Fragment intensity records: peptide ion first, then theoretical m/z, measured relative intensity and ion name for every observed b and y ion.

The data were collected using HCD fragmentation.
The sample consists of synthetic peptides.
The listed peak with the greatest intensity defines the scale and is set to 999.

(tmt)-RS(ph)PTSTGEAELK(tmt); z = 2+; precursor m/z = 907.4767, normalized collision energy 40
376.276 / 999 (y1)
386.271 / 709 (b1)
489.360 / 629 (y2)
563.261 / 20 (b8++)
618.402 / 200 (y3)
689.440 / 380 (y4)
818.482 / 50 (y5)
875.504 / 170 (y6)
976.551 / 110 (y7)
1063.583 / 140 (y8)
1164.631 / 50 (y9)
1261.684 / 320 (y10)

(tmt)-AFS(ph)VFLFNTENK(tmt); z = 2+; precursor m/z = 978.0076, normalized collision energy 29
301.207 / 909 (b1)
376.276 / 559 (y1)
448.276 / 899 (b2)
490.319 / 749 (y2)
615.274 / 80 (b3)
619.361 / 290 (y3)
720.409 / 450 (y4)
834.452 / 629 (y5)
861.411 / 460 (b5)
974.495 / 380 (b6)
981.520 / 999 (y6)
1094.604 / 589 (y7)
1121.563 / 170 (b7)
1241.673 / 649 (y8)
1340.741 / 380 (y9)

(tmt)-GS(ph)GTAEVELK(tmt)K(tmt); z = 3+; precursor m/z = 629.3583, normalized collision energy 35
287.192 / 350 (b1)
367.270 / 140 (y2++)
376.276 / 879 (y1)
423.812 / 819 (y3++)
454.190 / 230 (b2)
488.334 / 290 (y4++)
537.868 / 699 (y5++)
602.389 / 999 (y6++)
612.259 / 90 (b4)
637.908 / 300 (y7++)
688.432 / 120 (y8++)
716.942 / 709 (y9++)
733.534 / 180 (y2)
812.339 / 140 (b6)
846.618 / 140 (y3)
975.660 / 170 (y4)
1203.771 / 40 (y6)

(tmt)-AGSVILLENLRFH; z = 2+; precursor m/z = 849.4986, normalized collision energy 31
156.077 / 829 (y1)
301.207 / 609 (b1)
303.145 / 370 (y2)
358.229 / 310 (b2)
445.261 / 470 (b3)
459.246 / 130 (y3)
544.329 / 739 (b4)
572.330 / 110 (y4)
657.413 / 819 (b5)
686.373 / 539 (y5)
698.430 / 999 (b11++)
770.497 / 609 (b6)
771.964 / 440 (b12++)
815.416 / 300 (y6)
883.581 / 390 (b7)
928.500 / 260 (y7)
1012.624 / 390 (b8)
1041.584 / 430 (y8)
1126.667 / 160 (b9)
1154.668 / 360 (y9)
1253.736 / 120 (y10)
1340.769 / 100 (y11)
1397.790 / 280 (y12)

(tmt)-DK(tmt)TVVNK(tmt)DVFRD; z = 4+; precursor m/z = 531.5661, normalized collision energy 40
134.045 / 30 (y1)
290.146 / 30 (y2)
345.197 / 130 (b1)
351.731 / 50 (b2++)
402.255 / 110 (b3++)
437.214 / 30 (y3)
451.789 / 190 (b4++)
491.652 / 30 (b7+++)
501.323 / 90 (b5++)
504.787 / 20 (y6++)
529.994 / 999 (b8+++)
536.283 / 380 (y4)
558.345 / 50 (b6++)
561.809 / 30 (y7++)
563.017 / 190 (b9+++)
593.689 / 120 (y11+++)
611.343 / 90 (y8++)
612.040 / 170 (b10+++)
660.877 / 20 (y9++)
711.401 / 60 (y10++)
1122.610 / 20 (y7)

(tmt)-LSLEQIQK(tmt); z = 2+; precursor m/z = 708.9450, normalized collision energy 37
343.254 / 649 (b1)
376.276 / 839 (y1)
430.286 / 689 (b2)
504.334 / 689 (y2)
543.370 / 310 (b3)
617.418 / 500 (y3)
672.413 / 749 (b4)
745.477 / 380 (y4)
800.472 / 999 (b5)
874.520 / 290 (y5)
913.556 / 360 (b6)
987.604 / 190 (y6)
1041.614 / 230 (b7)
1074.636 / 460 (y7)